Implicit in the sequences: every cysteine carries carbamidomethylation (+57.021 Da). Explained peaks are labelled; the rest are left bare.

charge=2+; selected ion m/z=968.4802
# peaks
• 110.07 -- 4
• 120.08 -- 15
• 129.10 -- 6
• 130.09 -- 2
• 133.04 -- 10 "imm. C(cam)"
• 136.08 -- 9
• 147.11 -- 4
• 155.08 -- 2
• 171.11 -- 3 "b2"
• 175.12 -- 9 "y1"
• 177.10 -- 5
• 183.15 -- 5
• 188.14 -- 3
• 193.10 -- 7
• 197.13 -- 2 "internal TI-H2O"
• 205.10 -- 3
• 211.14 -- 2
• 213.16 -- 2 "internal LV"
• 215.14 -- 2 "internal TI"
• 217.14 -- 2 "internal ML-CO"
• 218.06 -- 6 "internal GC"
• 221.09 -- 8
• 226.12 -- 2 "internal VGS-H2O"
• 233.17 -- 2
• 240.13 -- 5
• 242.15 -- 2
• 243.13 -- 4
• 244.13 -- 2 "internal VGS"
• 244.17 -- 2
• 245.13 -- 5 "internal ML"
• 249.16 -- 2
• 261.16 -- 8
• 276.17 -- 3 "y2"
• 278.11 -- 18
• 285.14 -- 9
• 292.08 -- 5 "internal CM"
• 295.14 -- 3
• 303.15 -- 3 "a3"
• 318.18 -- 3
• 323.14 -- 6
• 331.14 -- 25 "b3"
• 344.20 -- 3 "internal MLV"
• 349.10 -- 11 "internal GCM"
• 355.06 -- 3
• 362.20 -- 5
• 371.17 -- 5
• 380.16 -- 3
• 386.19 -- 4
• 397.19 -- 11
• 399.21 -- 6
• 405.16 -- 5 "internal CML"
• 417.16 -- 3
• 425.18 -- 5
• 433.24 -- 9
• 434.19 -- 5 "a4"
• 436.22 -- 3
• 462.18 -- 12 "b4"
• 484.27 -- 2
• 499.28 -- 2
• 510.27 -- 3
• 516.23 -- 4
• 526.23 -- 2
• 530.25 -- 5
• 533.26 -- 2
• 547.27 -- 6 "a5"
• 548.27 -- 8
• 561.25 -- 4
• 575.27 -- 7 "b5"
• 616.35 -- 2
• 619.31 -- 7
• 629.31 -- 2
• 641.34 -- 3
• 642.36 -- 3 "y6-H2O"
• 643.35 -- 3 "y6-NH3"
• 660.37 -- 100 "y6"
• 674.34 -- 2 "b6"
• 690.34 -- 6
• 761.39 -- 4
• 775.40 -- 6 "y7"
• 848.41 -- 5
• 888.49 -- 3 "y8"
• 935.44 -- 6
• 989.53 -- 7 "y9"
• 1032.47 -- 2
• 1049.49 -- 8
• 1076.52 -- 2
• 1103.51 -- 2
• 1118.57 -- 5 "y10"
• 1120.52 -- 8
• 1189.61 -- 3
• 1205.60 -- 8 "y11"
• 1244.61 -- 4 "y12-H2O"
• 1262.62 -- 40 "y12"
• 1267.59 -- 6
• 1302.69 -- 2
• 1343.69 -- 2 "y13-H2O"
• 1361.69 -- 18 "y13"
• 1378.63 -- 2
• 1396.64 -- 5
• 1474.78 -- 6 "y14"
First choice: LGCMLVGSETIDPSTVTR
Confidence in the match: confident, 99%
Formula: C80H138N22O29S2
Error: +0.9 ppm
Explained intensity: 52%
Measured neutral mass: 1934.946 Da

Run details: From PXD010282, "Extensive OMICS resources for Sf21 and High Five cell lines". Organisms in this study: Spodoptera frugiperda and Trichoplusia ni. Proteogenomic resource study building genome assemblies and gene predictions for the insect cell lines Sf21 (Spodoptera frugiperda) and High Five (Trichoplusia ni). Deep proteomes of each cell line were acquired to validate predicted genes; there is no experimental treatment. Conditions of this sample: strain: Sf21; material: cells; extract: tryptic peptides, high pH reversed-phase prefractionated; method: MaxQuant Andromeda peak list, HCD FTMS. Proteolysis: trypsin. Where isotope peaks gave a fragment's charge, it was converted to its singly charged m/z.